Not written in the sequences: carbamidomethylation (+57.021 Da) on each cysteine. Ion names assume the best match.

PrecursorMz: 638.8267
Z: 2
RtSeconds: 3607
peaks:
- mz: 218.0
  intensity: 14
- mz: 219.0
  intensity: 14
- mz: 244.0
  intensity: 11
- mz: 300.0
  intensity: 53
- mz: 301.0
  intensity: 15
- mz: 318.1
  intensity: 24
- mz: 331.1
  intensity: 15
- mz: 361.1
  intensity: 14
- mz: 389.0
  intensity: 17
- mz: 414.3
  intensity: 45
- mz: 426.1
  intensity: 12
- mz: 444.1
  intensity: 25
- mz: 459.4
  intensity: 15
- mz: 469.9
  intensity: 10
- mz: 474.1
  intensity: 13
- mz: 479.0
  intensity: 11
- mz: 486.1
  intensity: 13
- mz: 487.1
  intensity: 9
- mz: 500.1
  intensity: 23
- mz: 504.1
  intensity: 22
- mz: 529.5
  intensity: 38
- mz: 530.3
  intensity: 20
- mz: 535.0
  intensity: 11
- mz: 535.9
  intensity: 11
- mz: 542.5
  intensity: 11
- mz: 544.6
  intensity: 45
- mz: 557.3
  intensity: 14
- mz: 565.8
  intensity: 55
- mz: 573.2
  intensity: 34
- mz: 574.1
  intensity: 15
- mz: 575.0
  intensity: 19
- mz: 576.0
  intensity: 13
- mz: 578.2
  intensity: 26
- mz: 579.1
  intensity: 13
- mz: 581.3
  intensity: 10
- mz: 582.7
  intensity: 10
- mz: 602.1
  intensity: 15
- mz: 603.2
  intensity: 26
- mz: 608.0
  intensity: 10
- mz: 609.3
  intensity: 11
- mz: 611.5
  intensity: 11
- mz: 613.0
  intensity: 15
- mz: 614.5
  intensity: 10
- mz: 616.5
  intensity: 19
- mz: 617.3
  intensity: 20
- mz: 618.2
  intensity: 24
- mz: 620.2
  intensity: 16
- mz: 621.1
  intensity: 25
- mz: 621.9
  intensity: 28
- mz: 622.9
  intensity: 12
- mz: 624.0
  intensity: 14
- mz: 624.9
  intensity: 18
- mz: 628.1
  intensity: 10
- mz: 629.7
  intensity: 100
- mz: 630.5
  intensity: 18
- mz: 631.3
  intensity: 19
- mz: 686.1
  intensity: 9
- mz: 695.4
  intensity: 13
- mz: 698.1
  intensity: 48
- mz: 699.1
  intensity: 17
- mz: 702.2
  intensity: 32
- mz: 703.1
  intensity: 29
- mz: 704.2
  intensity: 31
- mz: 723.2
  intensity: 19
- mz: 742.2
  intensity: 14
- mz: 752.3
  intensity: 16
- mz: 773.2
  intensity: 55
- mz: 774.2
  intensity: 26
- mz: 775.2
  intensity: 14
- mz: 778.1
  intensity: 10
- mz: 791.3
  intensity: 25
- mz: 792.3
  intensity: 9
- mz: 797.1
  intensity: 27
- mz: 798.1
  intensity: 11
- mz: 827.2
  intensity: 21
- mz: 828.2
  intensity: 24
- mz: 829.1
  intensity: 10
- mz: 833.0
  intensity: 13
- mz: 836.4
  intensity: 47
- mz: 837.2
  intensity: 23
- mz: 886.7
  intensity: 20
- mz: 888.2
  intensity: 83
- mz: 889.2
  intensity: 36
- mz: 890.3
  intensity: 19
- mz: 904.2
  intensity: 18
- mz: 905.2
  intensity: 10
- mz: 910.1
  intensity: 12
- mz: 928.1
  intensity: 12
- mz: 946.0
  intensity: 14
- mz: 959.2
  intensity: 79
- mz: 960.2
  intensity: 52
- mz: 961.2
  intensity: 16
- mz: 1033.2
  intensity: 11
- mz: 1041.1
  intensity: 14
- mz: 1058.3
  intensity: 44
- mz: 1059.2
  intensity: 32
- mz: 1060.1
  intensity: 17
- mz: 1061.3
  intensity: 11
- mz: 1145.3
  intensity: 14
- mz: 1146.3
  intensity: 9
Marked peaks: 218.0: y2; 331.1: y3; 444.1: y4; 702.2: y6; 773.2: y7; 888.2: y8; 959.2: y9; 1058.3: y10; 529.5: y10^2; 1145.3: y11; 219.0: b2; 318.1: b3; 389.0: b4; 504.1: b5; 575.0: b6; 704.2: b7; 833.0: b8; 426.1: y4-H2O; 300.0: b3-H2O; 686.1: b7-H2O; 928.1: b9-H2O; 573.2: y5 or y11^2; 629.7: parent-H2O^2; 774.2: y7 isotope; 889.2: y8 isotope; 960.2: y9 isotope; 1146.3: y11 isotope
Proposed sequence: MSVADAEELIAK
ID confidence: 0.99
Competing matches: -
Molecular formula: C54H93N13O20S
Calculated mass: 1275.6381 Da
Intensity explained: 40%
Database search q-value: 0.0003
Measured neutral mass: 1275.639 Da
Order taken from the database: A11-K12

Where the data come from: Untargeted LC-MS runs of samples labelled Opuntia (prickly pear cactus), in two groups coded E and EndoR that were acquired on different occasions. Digestion of the proteins employed trypsin. Fragmentation method: CID. MS2 resolution: low (0.5 m/z tolerance).